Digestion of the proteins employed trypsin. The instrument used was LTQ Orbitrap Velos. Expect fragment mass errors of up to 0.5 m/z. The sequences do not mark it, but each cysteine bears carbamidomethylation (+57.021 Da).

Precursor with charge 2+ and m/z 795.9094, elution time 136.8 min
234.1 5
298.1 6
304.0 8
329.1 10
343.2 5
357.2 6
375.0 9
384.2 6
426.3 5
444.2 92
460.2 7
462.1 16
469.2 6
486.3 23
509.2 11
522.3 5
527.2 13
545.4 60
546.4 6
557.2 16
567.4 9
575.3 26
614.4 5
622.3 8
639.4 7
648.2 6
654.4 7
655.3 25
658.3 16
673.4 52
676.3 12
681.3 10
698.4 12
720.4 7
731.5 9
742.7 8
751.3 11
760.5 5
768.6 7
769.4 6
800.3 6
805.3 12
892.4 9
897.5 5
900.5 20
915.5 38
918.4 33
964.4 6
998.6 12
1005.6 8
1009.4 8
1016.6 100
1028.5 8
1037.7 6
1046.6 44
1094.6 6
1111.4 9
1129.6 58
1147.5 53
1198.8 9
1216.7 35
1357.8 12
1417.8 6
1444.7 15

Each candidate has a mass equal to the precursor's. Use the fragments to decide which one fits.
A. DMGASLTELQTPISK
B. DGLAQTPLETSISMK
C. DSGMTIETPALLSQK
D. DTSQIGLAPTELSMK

A

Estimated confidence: 0.99
Fragment ions: y9 at 1016.6, y4 at 444.2, y5 at 545.4, y10 at 1129.6, b11 at 1147.5, y6 at 673.4, b10 at 1046.6, y8 at 915.5, y11 at 1216.7, b9 at 918.4, b6 at 575.3, b9-H2O at 900.5, b6-H2O at 557.2, b7-H2O at 658.3, b5 at 462.1, b14 at 1444.7, y9-H2O at 998.6, b8 at 805.3, b7 at 676.3, b13 at 1357.8, y3-H2O at 329.1, y11-H2O at 1198.8, b3 at 304.0, b10-H2O at 1028.5, y7-H2O at 768.6, b4-H2O at 357.2, y5 13C at 546.4, y4-H2O at 426.3, y8-H2O at 897.5, y2 at 234.1